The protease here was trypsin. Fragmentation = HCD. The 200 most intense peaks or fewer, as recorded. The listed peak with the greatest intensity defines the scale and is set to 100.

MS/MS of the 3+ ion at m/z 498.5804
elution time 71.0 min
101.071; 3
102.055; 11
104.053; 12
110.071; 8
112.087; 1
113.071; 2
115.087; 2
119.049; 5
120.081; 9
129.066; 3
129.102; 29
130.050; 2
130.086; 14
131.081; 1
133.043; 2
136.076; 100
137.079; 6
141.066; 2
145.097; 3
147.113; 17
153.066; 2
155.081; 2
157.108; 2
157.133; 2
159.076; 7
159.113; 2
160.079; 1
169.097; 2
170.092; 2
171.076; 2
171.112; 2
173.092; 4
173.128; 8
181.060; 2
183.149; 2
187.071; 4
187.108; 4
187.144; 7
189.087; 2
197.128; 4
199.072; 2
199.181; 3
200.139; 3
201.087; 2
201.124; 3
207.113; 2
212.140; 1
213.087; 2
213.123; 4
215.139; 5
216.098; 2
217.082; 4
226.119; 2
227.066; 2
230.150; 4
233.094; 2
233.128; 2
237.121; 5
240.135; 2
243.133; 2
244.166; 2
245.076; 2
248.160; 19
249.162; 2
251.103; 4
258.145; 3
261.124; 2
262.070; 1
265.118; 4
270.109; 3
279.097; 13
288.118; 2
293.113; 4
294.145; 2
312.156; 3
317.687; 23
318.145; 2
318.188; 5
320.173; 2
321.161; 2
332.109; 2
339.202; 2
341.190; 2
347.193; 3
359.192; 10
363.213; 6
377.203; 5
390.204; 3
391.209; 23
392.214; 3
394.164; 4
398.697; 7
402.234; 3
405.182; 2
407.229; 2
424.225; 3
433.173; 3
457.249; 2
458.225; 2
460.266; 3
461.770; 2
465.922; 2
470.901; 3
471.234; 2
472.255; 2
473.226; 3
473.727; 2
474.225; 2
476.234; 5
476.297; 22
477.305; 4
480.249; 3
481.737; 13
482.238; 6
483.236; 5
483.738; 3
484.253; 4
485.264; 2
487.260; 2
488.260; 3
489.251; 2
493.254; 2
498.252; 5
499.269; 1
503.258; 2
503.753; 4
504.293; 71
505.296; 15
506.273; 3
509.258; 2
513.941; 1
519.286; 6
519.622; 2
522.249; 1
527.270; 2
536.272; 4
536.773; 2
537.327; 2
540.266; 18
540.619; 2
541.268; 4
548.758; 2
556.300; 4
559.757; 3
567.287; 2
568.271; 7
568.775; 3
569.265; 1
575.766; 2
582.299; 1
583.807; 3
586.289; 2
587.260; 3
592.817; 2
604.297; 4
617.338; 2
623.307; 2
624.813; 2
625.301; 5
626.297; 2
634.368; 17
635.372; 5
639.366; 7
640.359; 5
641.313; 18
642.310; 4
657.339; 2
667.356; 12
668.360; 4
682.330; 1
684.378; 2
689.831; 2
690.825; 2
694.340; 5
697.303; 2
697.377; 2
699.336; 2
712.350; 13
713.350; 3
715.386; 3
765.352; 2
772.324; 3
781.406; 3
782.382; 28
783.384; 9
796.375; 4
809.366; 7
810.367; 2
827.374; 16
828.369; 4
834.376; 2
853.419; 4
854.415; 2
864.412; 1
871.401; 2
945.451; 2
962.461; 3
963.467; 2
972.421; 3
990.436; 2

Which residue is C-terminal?
That is lysine (K).

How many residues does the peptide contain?
12 residues long.

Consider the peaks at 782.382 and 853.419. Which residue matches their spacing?
The distance between the peaks is 71.037, which fits the residue mass of alanine (A), 71.037.

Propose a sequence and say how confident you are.
RYALYDATYETK
Probability correct: 99%
Lower-ranked matches: none found

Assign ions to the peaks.
- 102.055: imm E
- 112.087: imm R-NH3
- 129.102: y1-H2O
- 130.086: y1-NH3
- 136.076: imm Y
- 137.079: imm Y 13C
- 145.097: int(AT-CO)
- 147.113: y1
- 155.081: int(AT-H2O)
- 159.076: int(DA-CO)
- 160.079: int(DA-CO) 13C
- 173.092: int(AT)
- 187.071: int(DA)
- 230.150: y2-H2O
- 237.121: int(TY-CO)
- 248.160: y2
- 249.162: y2 13C
- 251.103: int(YD-CO)
- 265.118: int(TY)
- 270.109: int(DAT-H2O)
- 279.097: int(YD)
- 288.118: int(DAT)
- 293.113: int(YE)
- 312.156: y5-H2O(2+)
- 320.173: b2
- 321.161: y5(2+)
- 359.192: y3-H2O
- 363.213: a3
- 377.203: y3
- 391.209: b3
- 392.214: b3 13C
- 394.164: int(TYE)
- 476.297: a4
- 477.305: a4 13C
- 504.293: b4
- 505.296: b4 13C
- 540.266: y4
- 541.268: y4 13C
- 623.307: y5-H2O
- 641.313: y5
- 642.310: y5 13C
- 667.356: b5
- 668.360: b5 13C
- 694.340: y6-H2O
- 712.350: y6
- 713.350: y6 13C
- 765.352: b6-NH3
- 782.382: b6
- 783.384: b6 13C
- 809.366: y7-H2O
- 810.367: y7-H2O 13C
- 827.374: y7
- 853.419: b7
- 854.415: b7 13C
- 972.421: y8-H2O
- 990.436: y8

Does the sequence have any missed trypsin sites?
1: after R1.